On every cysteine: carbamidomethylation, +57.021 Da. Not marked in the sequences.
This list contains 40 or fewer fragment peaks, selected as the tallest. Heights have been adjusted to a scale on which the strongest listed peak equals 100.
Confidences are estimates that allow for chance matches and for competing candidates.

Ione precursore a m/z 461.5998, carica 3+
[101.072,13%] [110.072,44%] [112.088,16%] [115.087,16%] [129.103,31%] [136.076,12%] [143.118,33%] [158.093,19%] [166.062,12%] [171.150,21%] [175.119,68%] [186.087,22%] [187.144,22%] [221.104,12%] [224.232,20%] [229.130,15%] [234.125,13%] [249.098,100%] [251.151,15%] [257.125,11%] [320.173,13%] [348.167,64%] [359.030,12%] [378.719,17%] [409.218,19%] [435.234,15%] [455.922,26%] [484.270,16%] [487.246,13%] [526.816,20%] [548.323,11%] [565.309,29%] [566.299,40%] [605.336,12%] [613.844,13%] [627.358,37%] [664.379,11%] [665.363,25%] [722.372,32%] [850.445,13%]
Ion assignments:
- y1 +R, 175.119
- y5, 627.358
- y9(2+), 548.323
- y10(2+) +M, 613.844
- b4, 487.246
- b6(2+) +LR, 378.719
- b8(2+) +PN, 484.270
- y1-NH3, 158.093
- y10-NH3(2+), 605.336
- prec-NH3(3+), 455.922
- Imm-Q, 101.072
- Imm-R-NH3, 112.088
Plausible peptides:
1. RMQALRPNIQR (0.99)
Mods: none
Calculated monoisotopic mass: 1381.7725 Da
Precursor error: +3.7 ppm
Share of listed intensity explained: 27%
Bonds covered: 6 of 10
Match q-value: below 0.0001
Source protein: Putative cytochrome P450 (cyp7863, Q70AS3)
Observed mass: 1381.778 Da

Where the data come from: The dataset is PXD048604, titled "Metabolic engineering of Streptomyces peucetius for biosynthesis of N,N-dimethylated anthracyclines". Species sampled: Streptomyces peucetius subsp. caesius. The protein sample was treated with trypsin for digestion. Instrument: Q Exactive HF, HCD.